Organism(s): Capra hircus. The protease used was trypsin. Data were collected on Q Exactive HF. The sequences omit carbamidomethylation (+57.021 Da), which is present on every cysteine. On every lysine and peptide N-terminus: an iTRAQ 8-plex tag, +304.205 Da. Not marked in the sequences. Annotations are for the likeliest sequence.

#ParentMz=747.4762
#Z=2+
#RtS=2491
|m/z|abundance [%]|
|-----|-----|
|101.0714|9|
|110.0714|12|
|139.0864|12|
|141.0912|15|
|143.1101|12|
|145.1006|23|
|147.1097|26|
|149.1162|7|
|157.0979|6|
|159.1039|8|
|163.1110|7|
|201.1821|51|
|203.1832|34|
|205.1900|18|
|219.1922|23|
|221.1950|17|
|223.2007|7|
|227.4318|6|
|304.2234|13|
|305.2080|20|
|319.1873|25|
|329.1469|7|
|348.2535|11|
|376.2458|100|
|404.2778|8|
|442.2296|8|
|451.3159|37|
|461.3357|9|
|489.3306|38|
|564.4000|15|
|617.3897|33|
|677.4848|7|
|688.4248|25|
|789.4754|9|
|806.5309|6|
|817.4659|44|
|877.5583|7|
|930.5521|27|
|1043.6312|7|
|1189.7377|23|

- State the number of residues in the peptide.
  8 residues long.

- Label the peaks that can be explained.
  451.32 y1; 564.40 y2; 677.48 y3; 806.53 y4; 877.56 y5; 376.25 b1; 489.33 b2; 617.39 b3; 688.42 b4; 817.47 b5; 930.55 b6; 1043.63 b7; 348.25 a1; 461.34 a2; 789.48 a5; 442.23 int IQAE; 101.07 immonium Q; 305.21 cleaved tag

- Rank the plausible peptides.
  AIQAELLK
Conf.: firm, 99%
Other candidates: none

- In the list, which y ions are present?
  y1, y2, y3, y4 and y5.

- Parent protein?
  Peptidyl-prolyl cis-trans isomerase D (PPID, A0A452E5T3), residues 342 to 349.

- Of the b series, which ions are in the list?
  b1, b2, b3, b4, b5, b6 and b7.